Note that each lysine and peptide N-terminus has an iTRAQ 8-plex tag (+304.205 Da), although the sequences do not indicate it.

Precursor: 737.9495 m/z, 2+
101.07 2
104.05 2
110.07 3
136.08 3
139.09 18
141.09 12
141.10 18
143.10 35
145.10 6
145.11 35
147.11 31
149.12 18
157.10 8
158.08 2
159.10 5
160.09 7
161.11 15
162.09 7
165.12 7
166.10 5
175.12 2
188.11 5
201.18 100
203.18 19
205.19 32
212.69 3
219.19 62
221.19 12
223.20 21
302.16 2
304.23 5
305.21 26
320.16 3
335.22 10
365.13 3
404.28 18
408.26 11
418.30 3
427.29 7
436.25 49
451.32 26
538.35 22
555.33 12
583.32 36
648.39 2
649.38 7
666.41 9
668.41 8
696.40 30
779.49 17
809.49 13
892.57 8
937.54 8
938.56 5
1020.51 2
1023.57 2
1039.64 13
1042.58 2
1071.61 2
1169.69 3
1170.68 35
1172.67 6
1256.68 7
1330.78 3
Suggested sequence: MFILQSK (prob. 99%)
Modifications: only the fixed ones; Calculated monoisotopic mass: 1473.8839 Da; Share of listed intensity explained: 33%; Bonds covered: 6 of 6; Precursor neutral mass: 1473.884 Da; Residues whose order the peaks leave open: none
Assignments: 451.32 y1+, 538.35 y2+, 666.41 y3+, 779.49 y4+, 892.57 y5+, 1039.64 y6+, 436.25 b1+, 583.32 b2+, 696.40 b3+, 809.49 b4+, 937.54 b5+, 648.39 y3-H2O+, 649.38 y3-NH3+, 408.26 a1+, 555.33 a2+, 668.41 a3+, 101.07 immonium Q, 104.05 immonium M, 305.21 cleaved tag

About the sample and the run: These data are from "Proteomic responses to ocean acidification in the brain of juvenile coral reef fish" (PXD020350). This sample is of Acanthochromis polyacanthus origin. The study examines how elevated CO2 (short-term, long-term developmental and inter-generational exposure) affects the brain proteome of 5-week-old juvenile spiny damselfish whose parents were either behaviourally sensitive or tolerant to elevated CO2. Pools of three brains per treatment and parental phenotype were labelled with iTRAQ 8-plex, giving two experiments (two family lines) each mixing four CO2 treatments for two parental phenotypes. The sample: material: whole brain; time: juvenile, 5 weeks old; extract: protein, tryptic peptides, SCX fractionated; mixed channels: control and elevated CO2 (short-term, long-term, inter-generational) for sensitive and tolerant parental phenotypes. The protease used was trypsin. Measured on Q Exactive HF.